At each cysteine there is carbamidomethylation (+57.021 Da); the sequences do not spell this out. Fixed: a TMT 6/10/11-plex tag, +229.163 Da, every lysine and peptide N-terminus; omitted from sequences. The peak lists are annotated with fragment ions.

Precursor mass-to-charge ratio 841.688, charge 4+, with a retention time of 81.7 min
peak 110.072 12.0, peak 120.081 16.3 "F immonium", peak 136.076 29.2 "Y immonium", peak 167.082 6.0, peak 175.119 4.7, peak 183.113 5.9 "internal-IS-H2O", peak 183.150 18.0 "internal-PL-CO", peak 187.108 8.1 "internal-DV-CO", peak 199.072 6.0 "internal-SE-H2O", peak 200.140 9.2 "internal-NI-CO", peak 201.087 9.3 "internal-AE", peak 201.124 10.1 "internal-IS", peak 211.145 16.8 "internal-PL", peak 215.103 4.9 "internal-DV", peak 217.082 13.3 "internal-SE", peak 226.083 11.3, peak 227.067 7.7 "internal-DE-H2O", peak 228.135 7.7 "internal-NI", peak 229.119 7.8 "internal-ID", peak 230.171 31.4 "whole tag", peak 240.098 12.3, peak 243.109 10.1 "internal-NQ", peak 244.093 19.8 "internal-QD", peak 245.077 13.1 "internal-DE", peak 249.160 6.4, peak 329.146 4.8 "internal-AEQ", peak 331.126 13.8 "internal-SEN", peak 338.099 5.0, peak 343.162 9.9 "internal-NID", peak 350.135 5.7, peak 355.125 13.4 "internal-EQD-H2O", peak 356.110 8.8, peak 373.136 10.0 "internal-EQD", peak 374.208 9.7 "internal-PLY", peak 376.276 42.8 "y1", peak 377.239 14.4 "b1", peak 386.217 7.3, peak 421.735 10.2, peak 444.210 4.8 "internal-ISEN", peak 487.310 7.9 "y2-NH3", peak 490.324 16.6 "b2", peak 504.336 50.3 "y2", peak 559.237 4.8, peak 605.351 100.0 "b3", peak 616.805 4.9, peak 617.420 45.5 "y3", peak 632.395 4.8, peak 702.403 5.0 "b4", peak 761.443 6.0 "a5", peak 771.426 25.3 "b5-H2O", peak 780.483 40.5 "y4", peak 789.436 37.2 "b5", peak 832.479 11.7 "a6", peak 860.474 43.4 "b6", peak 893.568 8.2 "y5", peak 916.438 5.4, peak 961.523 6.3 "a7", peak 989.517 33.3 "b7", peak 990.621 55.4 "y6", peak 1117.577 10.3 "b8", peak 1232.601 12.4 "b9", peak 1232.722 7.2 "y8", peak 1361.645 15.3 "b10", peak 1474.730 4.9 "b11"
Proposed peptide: FIDPSAEQDEISENIDVNQPLYLQK
Confidence in the match: 99%
Modifications: only the fixed ones | Calculated monoisotopic mass: 3362.7288 Da | Share of listed intensity explained: 89% | Bond coverage: 18 of 24 | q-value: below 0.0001 | Organism: Drosophila melanogaster | Stretches of unproven order: S12-V17, N18-Q19

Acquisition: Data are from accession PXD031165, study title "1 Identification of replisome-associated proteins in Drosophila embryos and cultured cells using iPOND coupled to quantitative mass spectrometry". The sample derives from Drosophila melanogaster. Sample conditions: extract: iPOND streptavidin pull-down of EdU-labelled nascent chromatin; multiplexed conditions: EdU pulse and thymidine chase replicates. The proteins had been digested by trypsin. Peptide fragmentation: HCD.